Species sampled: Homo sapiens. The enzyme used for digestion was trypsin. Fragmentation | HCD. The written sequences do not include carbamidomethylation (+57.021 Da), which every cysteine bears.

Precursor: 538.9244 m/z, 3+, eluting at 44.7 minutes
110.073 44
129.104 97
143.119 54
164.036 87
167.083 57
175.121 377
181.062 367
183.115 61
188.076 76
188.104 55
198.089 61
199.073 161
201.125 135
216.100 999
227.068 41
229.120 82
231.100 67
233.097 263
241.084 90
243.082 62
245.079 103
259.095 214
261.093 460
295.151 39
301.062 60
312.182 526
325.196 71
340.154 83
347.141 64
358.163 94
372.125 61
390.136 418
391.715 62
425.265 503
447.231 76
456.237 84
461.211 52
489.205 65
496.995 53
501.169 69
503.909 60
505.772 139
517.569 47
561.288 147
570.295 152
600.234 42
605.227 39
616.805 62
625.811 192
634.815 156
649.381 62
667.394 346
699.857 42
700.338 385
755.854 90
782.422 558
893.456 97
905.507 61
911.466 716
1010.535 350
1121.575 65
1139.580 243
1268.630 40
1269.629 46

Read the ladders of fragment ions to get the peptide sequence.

From precursor m/z 538.9244 and charge 3+, the neutral mass comes to 1613.751 Da.

y series | from C-terminus | start H2O + H+ (19.018):
y1 175.121: +156.103 = R
y2 312.182: +137.061 = H
y3 425.265: +113.083 = L/I
y5 667.394: +242.129 = a gap (could be E + L/I, or K + N, in either order)
y6 782.422: +115.028 = D
y7 911.466: +129.044 = a mass that would fit E
y8 1010.535: +99.069 = V
y9 1139.580: +129.045 = E
y10 1268.630: +129.050 = E
From the final y ion to the whole peptide (MH+): 346.13 = a gap (could be C(+57.02) + W, in either order)

The b series goes from the N-terminus, and its starting value is a proton (1.007):
b2 216.100: +215.093 = a gap (could be N + T, or Q + S, in either order)
b3 347.141: +131.041 = M
b5 605.227: +258.086 = a mass that would fit E + E

So far the sequence reads [gap 215.093]MEEV[gap 129.044]D[gap 242.129]LHR, with masses in place of the unread parts. I and L are not distinguished.

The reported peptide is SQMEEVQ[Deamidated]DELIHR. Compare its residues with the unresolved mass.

SQ accounts for the 215.093 gap (calc. 215.091).
Q[Deamidated] accounts for the 129.044 gap (calc. 129.043).
EL accounts for the 242.129 gap (calc. 242.127).
The peptide's calculated mass is 1613.736 Da.

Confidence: confident, 99%
Interpreted peaks:
110.073 → imm. H
175.121 → y1
188.104 → a2
198.089 → b2-18
199.073 → b2-17
201.125 → internal EV-28
216.100 → b2
229.120 → internal EV
231.100 → internal EE-28
233.097 → internal ME-28
241.084 → internal EE-18
243.082 → internal ME-18
245.079 → internal Q[Deamidated]D
259.095 → internal EE
261.093 → internal ME
295.151 → y2-17
312.182 → y2
325.196 → y5-18^2
340.154 → internal EEV-18
347.141 → b3
358.163 → internal EEV
372.125 → internal MEE-18
390.136 → internal MEE
391.715 → y6^2
425.265 → y3
447.231 → y7-18^2
456.237 → y7^2
489.205 → internal MEEV
505.772 → y8^2
561.288 → y9-18^2
570.295 → y9^2
605.227 → b5
625.811 → y10-18^2
634.815 → y10^2
649.381 → y5-18
667.394 → y5
700.338 → y11^2
755.854 → y12-17^2
782.422 → y6
893.456 → y7-18
911.466 → y7
1010.535 → y8
1121.575 → y9-18
1139.580 → y9
1268.630 → y10
1269.629 → y10 M+1